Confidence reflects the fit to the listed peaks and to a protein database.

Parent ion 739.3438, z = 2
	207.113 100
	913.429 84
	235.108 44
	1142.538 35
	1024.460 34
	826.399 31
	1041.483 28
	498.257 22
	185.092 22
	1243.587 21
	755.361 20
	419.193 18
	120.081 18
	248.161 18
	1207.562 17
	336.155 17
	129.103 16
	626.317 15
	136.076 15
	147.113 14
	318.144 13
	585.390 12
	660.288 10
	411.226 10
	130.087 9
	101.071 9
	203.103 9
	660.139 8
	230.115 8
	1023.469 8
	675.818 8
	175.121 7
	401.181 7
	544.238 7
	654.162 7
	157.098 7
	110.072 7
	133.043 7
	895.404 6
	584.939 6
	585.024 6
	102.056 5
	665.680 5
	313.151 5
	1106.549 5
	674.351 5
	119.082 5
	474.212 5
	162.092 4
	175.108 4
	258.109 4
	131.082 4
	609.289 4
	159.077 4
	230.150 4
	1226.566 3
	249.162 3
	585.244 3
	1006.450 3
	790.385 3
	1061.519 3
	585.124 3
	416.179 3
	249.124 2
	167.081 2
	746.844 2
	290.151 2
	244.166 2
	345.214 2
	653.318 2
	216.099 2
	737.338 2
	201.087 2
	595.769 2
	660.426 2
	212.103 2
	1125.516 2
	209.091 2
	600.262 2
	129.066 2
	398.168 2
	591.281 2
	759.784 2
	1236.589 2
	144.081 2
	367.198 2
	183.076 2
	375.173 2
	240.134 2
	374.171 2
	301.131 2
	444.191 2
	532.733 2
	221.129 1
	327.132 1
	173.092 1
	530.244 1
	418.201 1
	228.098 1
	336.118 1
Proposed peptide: SFTTQSAEQSYTK
Confidence in the match: 99%
Error: -0.1 ppm; Share of listed intensity explained: 75%; Bonds covered: 11 of 12; Order not fixed by the main ion series: S1-F2
Fragment matches: {"y(1)": 147.113, "y(2)": 248.161, "y(3)": 411.226, "y(4)": 498.257, "y(5)": 626.317, "y(6)": 755.361, "y(7)": 826.399, "y(8)": 913.429, "y(9)": 1041.483, "y(10)": 1142.538, "y(11)": 1243.587, "b(2)": 235.108, "b(3)": 336.155, "y(1)-H2O": 129.103, "y(1)-NH3": 130.087, "y(2)-H2O": 230.150, "y(5)-NH3": 609.289, "y(9)-H2O": 1023.469, "y(9)-NH3": 1024.460, "y(10)-NH3": 1125.516, "y(11)-NH3": 1226.566, "b(3)-H2O": 318.144, "b(4)-H2O": 419.193, "a(2)": 207.113, "internal SA-CO": 131.082, "internal SA": 159.077, "internal AE-CO": 173.092, "internal TT-CO": 175.108, "internal AE-H2O": 183.076, "internal TT-H2O": 185.092, "internal AE": 201.087, "internal TT": 203.103, "internal TQ-H2O": 212.103, "internal QS": 216.099, "internal FT-CO": 221.129, "internal TQ": 230.115, "internal FT": 249.124, "internal EQ": 258.109, "internal QSAE": 416.179, "imm. Q": 101.071, "imm. E": 102.056, "imm. F": 120.081, "imm. Y": 136.076}

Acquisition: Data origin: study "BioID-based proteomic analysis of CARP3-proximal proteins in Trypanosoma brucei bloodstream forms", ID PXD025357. Material from Trypanosoma brucei was analysed. Digestion protease: trypsin. The measurements were made on Q Exactive. Note that fragments of known charge are reported as if singly charged.